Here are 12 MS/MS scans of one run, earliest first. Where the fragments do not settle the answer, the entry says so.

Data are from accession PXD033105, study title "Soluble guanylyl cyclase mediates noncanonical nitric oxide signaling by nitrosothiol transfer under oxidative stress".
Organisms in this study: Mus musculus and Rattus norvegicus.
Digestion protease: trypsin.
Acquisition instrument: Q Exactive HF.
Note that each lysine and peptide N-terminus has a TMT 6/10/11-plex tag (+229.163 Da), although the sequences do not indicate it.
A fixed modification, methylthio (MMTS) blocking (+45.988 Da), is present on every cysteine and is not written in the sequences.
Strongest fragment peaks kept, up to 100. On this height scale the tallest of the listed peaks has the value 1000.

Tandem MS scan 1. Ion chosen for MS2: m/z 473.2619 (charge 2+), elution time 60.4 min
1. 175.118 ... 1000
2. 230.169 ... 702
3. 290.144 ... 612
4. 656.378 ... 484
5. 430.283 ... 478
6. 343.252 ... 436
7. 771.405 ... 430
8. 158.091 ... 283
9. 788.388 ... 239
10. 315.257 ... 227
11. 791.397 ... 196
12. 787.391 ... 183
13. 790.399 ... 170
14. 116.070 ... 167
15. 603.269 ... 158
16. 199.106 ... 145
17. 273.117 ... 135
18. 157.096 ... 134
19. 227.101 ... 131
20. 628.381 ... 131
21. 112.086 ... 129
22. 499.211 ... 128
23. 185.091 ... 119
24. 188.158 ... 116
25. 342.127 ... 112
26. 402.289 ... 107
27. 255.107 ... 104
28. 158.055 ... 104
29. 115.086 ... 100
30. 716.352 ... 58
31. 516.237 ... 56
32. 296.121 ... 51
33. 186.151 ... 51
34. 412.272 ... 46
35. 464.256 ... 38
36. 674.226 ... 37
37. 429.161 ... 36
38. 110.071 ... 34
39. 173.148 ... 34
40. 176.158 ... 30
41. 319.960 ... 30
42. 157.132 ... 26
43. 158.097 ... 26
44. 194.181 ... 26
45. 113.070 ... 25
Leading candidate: no confident match
Observed mass: 944.509 Da

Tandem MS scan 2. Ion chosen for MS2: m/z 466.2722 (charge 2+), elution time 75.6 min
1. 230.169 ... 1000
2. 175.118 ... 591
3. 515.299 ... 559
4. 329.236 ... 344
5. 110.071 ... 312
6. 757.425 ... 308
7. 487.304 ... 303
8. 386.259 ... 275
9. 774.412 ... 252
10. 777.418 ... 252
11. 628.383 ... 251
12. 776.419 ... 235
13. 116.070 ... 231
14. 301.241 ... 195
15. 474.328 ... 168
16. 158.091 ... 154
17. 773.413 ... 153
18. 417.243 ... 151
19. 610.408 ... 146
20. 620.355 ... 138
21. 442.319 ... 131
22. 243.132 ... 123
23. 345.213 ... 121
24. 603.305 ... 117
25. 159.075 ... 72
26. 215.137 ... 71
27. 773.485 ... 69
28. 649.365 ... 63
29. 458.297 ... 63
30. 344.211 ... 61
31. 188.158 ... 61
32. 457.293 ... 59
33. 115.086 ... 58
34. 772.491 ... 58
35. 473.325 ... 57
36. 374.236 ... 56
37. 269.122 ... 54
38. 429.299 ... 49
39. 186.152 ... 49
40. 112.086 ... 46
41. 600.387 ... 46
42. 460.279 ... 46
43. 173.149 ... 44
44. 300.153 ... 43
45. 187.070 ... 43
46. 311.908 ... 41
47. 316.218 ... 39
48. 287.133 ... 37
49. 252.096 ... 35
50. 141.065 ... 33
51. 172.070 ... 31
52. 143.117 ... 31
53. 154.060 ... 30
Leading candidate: unidentified
Observed mass: 930.530 Da

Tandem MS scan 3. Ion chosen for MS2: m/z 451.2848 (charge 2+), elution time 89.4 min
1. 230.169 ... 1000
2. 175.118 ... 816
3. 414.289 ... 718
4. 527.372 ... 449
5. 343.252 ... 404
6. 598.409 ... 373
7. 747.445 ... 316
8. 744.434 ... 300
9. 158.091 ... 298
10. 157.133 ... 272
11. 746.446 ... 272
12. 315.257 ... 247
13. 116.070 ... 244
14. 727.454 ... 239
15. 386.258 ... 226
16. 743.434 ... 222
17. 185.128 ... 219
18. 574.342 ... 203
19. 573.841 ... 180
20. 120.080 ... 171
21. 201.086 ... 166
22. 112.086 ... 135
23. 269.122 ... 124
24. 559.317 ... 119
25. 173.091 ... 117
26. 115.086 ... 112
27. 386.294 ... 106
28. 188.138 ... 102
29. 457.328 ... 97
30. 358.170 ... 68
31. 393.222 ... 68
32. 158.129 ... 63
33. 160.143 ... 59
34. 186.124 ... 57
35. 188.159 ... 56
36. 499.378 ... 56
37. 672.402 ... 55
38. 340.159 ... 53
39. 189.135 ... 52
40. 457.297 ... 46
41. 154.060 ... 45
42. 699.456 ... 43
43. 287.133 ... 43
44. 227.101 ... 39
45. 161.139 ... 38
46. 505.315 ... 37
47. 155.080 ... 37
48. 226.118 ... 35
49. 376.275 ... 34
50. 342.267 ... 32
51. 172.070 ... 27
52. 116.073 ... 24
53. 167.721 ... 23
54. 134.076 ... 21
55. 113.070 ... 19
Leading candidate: unidentified
Observed mass: 900.555 Da

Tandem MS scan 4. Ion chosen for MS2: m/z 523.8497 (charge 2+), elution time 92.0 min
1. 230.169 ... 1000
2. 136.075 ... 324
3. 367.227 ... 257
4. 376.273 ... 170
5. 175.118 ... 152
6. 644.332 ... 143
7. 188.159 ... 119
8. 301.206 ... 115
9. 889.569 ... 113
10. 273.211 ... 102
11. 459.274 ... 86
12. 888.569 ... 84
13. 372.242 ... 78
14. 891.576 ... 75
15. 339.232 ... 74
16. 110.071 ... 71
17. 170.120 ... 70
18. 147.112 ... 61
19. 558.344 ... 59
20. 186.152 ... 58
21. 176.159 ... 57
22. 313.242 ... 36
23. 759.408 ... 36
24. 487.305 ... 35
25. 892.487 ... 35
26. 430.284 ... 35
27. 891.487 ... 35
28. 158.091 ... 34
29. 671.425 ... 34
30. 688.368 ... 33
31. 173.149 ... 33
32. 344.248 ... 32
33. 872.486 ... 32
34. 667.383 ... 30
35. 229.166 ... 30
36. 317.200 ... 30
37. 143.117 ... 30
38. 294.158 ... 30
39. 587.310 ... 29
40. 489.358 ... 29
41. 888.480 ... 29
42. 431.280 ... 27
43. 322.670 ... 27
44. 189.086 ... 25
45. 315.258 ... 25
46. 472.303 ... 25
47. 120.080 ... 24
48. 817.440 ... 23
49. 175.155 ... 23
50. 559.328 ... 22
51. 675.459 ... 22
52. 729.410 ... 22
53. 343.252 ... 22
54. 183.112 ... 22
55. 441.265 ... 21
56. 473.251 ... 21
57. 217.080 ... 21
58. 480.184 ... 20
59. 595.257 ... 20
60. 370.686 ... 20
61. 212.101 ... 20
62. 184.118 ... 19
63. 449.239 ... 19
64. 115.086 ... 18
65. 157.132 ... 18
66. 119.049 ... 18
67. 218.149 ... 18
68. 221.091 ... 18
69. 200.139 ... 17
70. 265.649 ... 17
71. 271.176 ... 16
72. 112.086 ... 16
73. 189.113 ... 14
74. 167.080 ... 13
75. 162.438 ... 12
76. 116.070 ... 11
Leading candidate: none found
Observed mass: 1045.685 Da

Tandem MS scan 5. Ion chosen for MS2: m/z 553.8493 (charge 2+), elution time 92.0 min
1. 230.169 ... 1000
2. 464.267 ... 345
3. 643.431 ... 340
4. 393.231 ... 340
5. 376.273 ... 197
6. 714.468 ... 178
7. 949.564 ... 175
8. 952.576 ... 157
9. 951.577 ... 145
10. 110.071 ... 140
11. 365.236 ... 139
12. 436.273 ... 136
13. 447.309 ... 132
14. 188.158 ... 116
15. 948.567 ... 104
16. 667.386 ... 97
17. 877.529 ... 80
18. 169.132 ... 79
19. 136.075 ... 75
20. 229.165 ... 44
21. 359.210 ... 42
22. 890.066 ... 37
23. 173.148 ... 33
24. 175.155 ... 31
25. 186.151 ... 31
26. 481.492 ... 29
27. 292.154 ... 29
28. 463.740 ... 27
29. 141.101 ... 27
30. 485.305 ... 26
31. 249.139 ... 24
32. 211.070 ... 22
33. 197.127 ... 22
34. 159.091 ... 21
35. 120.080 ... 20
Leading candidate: unidentified
Observed mass: 1105.684 Da

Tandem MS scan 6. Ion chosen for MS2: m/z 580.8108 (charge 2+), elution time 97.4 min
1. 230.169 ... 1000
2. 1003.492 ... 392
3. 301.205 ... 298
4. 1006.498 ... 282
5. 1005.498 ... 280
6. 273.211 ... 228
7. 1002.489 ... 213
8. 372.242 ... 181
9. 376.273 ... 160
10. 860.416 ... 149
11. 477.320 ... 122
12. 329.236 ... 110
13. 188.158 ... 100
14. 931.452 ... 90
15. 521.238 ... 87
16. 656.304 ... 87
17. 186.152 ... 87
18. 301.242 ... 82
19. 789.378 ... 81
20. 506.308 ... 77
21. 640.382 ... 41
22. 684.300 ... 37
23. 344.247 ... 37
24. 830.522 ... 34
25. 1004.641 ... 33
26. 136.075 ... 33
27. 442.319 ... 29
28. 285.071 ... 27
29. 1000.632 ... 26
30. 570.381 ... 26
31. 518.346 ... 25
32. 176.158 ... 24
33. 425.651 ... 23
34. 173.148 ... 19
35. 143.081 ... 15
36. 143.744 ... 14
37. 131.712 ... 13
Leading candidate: none found
Observed mass: 1159.607 Da

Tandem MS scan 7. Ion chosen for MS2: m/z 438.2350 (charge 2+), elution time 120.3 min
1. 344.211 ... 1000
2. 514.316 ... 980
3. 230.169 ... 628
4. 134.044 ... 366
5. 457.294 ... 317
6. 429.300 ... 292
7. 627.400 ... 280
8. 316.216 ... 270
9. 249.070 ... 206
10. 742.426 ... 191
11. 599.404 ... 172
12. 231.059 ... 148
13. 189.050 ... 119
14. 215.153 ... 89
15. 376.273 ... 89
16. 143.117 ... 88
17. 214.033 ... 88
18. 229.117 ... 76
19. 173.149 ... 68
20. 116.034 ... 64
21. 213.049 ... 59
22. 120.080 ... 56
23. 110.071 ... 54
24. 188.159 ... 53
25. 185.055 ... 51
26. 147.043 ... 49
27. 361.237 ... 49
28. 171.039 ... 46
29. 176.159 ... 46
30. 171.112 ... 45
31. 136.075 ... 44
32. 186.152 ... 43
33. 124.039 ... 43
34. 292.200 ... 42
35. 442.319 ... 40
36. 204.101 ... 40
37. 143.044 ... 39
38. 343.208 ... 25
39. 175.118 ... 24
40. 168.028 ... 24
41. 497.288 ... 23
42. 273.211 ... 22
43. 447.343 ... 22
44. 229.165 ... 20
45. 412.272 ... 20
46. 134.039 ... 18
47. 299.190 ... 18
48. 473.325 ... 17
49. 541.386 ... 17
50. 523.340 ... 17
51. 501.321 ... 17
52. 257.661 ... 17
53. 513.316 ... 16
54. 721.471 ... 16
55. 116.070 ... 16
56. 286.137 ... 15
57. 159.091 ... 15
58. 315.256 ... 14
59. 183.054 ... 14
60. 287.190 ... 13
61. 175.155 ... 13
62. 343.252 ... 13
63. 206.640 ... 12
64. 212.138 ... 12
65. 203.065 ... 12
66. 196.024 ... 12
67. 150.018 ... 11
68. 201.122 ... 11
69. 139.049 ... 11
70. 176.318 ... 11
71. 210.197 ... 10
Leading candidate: no reliable match
Observed mass: 874.455 Da

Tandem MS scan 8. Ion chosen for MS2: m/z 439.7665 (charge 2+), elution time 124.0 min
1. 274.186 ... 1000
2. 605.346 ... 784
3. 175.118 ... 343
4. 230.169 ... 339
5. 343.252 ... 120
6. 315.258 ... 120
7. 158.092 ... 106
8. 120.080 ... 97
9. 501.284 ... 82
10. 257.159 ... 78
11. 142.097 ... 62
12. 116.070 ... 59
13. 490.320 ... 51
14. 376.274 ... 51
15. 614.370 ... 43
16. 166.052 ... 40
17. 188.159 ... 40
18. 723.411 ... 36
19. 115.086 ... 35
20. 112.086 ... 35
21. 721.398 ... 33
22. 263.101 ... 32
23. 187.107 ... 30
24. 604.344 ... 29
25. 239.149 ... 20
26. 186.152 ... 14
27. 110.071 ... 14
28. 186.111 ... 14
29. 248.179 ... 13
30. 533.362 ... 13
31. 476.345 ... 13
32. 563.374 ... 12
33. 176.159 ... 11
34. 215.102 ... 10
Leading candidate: not identified
Observed mass: 877.518 Da

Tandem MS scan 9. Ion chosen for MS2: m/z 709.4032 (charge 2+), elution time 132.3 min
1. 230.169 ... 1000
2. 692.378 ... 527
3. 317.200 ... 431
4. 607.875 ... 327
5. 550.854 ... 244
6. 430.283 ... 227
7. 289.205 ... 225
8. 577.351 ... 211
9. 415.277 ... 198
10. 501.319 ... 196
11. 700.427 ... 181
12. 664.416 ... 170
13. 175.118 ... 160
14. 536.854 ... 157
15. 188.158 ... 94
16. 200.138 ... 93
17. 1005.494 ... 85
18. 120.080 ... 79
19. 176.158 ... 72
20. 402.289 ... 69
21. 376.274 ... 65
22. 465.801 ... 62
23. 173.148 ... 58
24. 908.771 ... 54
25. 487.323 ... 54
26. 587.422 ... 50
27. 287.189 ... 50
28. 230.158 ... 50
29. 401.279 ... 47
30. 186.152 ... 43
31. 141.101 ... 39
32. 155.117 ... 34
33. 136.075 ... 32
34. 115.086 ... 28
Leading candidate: unassigned
Observed mass: 1416.792 Da

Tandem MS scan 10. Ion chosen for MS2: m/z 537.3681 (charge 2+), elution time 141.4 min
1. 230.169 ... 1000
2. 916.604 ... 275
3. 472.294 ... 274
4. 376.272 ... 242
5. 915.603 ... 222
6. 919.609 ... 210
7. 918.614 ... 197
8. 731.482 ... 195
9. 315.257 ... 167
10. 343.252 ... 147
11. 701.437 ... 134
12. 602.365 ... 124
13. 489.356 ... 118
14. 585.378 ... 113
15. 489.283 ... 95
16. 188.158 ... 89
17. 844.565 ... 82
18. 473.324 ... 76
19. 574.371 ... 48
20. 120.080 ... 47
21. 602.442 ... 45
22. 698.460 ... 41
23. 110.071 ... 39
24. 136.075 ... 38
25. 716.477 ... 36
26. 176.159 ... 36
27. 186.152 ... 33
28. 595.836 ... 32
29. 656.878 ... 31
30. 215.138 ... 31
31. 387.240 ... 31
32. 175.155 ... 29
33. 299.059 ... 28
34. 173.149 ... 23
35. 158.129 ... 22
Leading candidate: unidentified
Observed mass: 1072.722 Da

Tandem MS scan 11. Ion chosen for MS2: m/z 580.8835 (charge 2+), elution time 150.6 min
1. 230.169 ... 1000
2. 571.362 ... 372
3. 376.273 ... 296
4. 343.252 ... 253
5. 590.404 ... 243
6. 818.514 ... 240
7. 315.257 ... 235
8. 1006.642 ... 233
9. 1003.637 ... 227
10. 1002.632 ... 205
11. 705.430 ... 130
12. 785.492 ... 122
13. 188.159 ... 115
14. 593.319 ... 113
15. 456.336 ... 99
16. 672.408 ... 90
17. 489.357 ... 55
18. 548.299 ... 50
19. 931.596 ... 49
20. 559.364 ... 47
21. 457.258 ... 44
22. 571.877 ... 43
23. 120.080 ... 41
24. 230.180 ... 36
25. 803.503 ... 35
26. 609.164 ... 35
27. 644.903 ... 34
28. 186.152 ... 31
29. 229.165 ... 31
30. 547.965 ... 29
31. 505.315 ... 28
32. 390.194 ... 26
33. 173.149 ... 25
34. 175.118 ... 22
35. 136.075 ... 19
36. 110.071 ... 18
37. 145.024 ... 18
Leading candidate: no reliable match
Observed mass: 1159.752 Da

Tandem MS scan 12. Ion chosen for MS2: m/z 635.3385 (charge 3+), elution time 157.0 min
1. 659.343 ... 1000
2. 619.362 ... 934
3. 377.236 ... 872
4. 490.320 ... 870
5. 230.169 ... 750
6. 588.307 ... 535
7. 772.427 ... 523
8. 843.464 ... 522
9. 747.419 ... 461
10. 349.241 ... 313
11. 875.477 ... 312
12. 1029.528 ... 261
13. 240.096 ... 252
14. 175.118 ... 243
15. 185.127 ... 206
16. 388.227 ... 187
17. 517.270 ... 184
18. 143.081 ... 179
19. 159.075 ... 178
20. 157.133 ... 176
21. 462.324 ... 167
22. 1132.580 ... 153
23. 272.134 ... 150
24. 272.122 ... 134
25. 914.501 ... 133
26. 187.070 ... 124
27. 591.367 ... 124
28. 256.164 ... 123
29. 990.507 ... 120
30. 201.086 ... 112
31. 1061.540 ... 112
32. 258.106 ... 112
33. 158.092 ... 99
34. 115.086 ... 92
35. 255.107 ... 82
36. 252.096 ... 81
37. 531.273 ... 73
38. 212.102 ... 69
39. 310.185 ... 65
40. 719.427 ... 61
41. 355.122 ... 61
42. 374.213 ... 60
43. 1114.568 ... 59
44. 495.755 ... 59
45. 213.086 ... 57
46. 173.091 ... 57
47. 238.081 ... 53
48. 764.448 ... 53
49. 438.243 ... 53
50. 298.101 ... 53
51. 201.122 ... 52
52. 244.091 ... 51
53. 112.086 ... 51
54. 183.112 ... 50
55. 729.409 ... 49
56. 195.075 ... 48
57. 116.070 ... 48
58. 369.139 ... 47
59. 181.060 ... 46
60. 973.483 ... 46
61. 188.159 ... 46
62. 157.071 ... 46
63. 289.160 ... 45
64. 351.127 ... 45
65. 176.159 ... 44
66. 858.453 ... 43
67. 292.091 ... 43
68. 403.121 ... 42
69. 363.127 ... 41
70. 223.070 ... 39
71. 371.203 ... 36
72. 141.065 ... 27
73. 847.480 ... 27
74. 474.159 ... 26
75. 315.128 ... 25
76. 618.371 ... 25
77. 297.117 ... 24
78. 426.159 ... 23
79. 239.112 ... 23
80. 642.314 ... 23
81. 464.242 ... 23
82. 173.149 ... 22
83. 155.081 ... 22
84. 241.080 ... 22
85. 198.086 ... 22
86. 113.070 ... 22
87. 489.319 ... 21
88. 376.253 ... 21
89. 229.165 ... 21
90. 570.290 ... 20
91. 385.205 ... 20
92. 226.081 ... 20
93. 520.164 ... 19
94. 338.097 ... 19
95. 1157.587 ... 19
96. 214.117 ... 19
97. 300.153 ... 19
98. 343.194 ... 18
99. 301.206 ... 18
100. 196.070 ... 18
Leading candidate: FLEQQNAALAAEVNR isolated at M+1, probability 0.90
Formula: C80[13C]4H136N23[15N]O26
Explained intensity: 77%
Cleavages seen: 14 of 14
Observed mass: 1902.994 Da (M+1 peak)
Order taken from the database: none
Assignments:
| m/z | ion |
|---|---|
| 112.086 | Imm-R-NH3 |
| 115.086 | AA-CO internal |
| 143.081 | AA internal |
| 157.133 | AL-CO internal |
| 158.092 | y1-NH3 |
| 173.091 | AE-CO internal |
| 175.118 | y1 |
| 185.127 | AL internal |
| 201.086 | AE internal |
| 214.117 | VN internal |
| 230.169 | whole tag |
| 240.096 | EQ-H2O internal |
| 256.164 | AAL internal |
| 258.106 | EQ internal |
| 272.122 | AAE internal |
| 272.134 | y2-NH3 |
| 289.160 | y2 |
| 300.153 | AEV internal |
| 349.241 | a1 |
| 371.203 | y3-NH3 |
| 377.236 | b1 |
| 385.205 | LAAE internal |
| 388.227 | y3 |
| 462.324 | a2 |
| 490.320 | b2 |
| 517.270 | y4 |
| 570.290 | y5-H2O |
| 588.307 | y5 |
| 591.367 | a3 |
| 619.362 | b3 |
| 642.314 | y6-NH3 |
| 659.343 | y6 |
| 719.427 | a4 |
| 729.409 | b4-H2O |
| 747.419 | b4 |
| 772.427 | y7 |
| 843.464 | y8 |
| 847.480 | a5 |
| 858.453 | b5-NH3 |
| 875.477 | b5 |
| 914.501 | y9 |
| 1114.568 | b8-NH3 |